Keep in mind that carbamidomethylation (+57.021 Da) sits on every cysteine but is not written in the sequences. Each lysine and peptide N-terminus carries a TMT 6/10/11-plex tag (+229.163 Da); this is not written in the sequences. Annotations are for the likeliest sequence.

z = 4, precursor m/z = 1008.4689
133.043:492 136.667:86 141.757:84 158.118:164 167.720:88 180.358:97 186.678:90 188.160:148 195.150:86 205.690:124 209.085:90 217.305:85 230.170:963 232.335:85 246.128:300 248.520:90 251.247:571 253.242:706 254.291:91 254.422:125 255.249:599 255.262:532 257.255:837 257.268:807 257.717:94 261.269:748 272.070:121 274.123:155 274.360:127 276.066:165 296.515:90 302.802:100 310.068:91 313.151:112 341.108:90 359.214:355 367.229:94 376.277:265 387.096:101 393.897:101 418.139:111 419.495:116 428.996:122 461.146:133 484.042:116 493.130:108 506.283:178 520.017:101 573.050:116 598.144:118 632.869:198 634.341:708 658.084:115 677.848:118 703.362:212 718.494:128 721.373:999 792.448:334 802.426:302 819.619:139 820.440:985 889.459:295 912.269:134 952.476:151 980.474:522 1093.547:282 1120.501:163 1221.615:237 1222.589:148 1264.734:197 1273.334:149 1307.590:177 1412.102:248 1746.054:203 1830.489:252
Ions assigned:
376.28	y1
1264.73	y6
632.87	y6(2+)
359.21	b1
506.28	b2
634.34	b3
721.37	b4
820.44	b5
980.47	b6
1093.55	b7
1221.62	b8
889.46	y5-H2O
703.36	b4-H2O
802.43	b5-H2O
792.45	a5
952.48	a6
461.15	int(CDAN)
133.04	imm. C(cam)
230.17	whole tag
Top hit: EFQSVCLQCDANCESCSTVFDKELCEK (fairly high)
Theoretical neutral mass: 4029.8495 Da
Explained intensity: 42%
Bond coverage: 10 of 26
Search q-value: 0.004
Protein match: Proprotein convertase subtilisin/kexin type 5 (MGAL_10B076407, A0A8B6DSJ3)
Location: 637-663
Species: Mytilus galloprovincialis
Precursor neutral mass: 4029.846 Da
Residues the ladder does not order: C9-D21, K22-E26

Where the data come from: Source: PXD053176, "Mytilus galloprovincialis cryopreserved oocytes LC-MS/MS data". The sample derives from Mytilus galloprovincialis. The sample: material: oocytes; multiplexed conditions: seawater control, DMSO 1.5 M, ethylene glycol 1.5 M, each cryoprotectant with flash freezing or monitored slow freezing; fraction: 4. Digestion enzyme: trypsin. Data acquired on LTQ Orbitrap Elite.